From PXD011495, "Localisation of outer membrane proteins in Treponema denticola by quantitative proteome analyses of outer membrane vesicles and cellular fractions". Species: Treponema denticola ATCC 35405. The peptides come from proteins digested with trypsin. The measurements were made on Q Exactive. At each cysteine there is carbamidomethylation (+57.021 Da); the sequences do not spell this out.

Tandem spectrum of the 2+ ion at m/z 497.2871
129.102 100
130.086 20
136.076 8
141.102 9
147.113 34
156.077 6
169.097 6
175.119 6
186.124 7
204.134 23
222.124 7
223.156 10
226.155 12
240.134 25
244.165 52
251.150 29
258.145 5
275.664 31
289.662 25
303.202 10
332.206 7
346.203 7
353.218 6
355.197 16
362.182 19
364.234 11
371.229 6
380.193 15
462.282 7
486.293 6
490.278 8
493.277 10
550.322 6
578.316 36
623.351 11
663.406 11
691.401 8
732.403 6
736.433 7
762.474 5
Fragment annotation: y1 (147.113), y2 (244.165), y4 (486.293), y5 (623.351), y6 (736.433), b2 (258.145), b3 (371.229), y1-18 (129.102), y1-17 (130.086), y2-18 (226.155), y3-18 (355.197), b2-18 (240.134), b3-18 (353.218), b4-18 (490.278), b6-18 (732.403), int(HLE-18) (362.182), int(IHL) (364.234), int(HLE) (380.193), int(IHLE) (493.277)
Suggested sequence: EKIHLEPK - 0.90
Modified residues: none
Calculated mass: 992.5655 Da
Matched intensity: 58%
Bond coverage: 5 of 7
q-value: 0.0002
Protein: Protein-export membrane protein SecF (secF, Q73PW5)
Residues: 312-319
Species: Treponema denticola
Precursor neutral mass: 992.560 Da